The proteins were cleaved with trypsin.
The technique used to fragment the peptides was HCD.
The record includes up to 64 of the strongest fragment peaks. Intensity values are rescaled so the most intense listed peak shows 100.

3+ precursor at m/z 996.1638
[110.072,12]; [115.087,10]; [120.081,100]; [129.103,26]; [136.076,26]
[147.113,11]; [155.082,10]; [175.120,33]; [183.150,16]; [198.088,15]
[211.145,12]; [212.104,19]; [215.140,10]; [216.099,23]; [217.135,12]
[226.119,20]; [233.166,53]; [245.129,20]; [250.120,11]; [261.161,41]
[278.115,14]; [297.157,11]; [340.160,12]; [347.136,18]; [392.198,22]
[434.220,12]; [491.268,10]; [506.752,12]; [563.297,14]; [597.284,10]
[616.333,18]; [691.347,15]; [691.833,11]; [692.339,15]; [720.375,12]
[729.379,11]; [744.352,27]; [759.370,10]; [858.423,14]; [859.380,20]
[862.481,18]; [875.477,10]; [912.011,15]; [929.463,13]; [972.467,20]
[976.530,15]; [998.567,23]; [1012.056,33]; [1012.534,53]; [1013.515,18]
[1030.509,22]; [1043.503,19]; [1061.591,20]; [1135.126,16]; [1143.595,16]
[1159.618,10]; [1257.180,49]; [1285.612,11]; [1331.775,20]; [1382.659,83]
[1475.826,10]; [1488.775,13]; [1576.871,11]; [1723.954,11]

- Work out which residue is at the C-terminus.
  Residue: arginine (R).

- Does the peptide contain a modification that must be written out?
  No reportable modification.

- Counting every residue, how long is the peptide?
  Number of residues: 27.

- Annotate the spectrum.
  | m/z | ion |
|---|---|
| 175.120 | y1+ |
| 434.220 | y4+ |
| 597.284 | y5+ |
| 744.352 | y6+ |
| 859.380 | y7+ |
| 972.467 | y8+ |
| 1043.503 | y9+ |
| 1285.612 | y11+ |
| 1382.659 | y12+ |
| 691.833 | y12++ |
| 858.423 | b8+ |
| 929.463 | b9+ |
| 1030.509 | b10+ |
| 1143.595 | b11+ |
| 729.379 | b14++ |
| 506.752 | b10-H2O++ |
| 563.297 | b11-H2O++ |
| 720.375 | b14-H2O++ |
| 120.081 | immonium F |
| 136.076 | immonium Y |
| 692.339 | y12++ isotope |

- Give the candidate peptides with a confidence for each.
  DGITKDEVATIVNTFPNQALDFYGAMR
Est. probability: 0.90
Alternatives: none close

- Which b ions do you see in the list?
  b8, b9, b10, b11 and b14.

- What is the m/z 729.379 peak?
  The peak at m/z 729.379 is assigned to b14++, which represents the first 14 residues (DGITKDEVATIVNT), charge 2+.

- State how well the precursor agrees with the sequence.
  Against the calculated m/z of 996.1587, the error is +5.1 ppm.